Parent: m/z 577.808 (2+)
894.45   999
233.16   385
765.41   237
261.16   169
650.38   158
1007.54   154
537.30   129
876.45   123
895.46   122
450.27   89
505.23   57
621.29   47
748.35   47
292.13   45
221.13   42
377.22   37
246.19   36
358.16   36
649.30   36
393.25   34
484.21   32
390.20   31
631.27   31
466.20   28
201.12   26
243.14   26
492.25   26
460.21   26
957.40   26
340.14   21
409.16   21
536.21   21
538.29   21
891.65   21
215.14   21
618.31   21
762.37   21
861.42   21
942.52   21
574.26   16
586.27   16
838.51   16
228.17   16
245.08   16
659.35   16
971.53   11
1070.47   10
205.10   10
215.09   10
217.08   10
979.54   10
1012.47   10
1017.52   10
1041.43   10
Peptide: FLEDLSGFVK (99%)
PTMs: none
Elemental formula: C55H83N11O16
Calculated monoisotopic mass: 1153.6019 Da
Matched intensity: 76%
Bond coverage: 8 of 9
Precursor neutral mass: 1153.601 Da
Residues whose order the peaks leave open: V9-K10
Peak assignments:
894.45   999 y(8)
233.16   385 a(2)
765.41   237 y(7)
261.16   169 b(2)
650.38   158 y(6)
1007.54   154 y(9)
537.30   129 y(5)
876.45   123 y(8)-H2O
895.46   122 n/a
450.27   89 y(4)
505.23   57 b(4)
621.29   47 n/a
748.35   47 n/a
292.13   45 n/a
221.13   42 n/a
377.22   37 n/a
246.19   36 y(2)
358.16   36 internal LED
649.30   36 n/a
393.25   34 y(3)
484.21   32 n/a
390.20   31 b(3)
631.27   31 n/a
466.20   28 n/a
201.12   26 internal LS
243.14   26 n/a
492.25   26 n/a
460.21   26 n/a
957.40   26 n/a
340.14   21 n/a
409.16   21 n/a
536.21   21 n/a
538.29   21 n/a
891.65   21 n/a
215.14   21 n/a
618.31   21 b(5)
762.37   21 b(7)
861.42   21 n/a
942.52   21 n/a
574.26   16 n/a
586.27   16 n/a
838.51   16 n/a
228.17   16 n/a
245.08   16 internal ED
659.35   16 n/a
971.53   11 n/a
1070.47   10 n/a
205.10   10 internal GF
215.09   10 n/a
217.08   10 internal ED-CO
979.54   10 n/a
1012.47   10 n/a
1017.52   10 n/a
1041.43   10 n/a

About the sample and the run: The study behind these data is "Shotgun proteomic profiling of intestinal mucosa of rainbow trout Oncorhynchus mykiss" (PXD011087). Sample: Oncorhynchus mykiss. The sample: material: posterior intestinal mucosa; treatment: Yersinia ruckeri biotype 2 (A7959-11) bath exposure; time: 3 days post exposure; extract: FASP tryptic digest. The proteins were cleaved with trypsin. Spectra from TripleTOF 5600.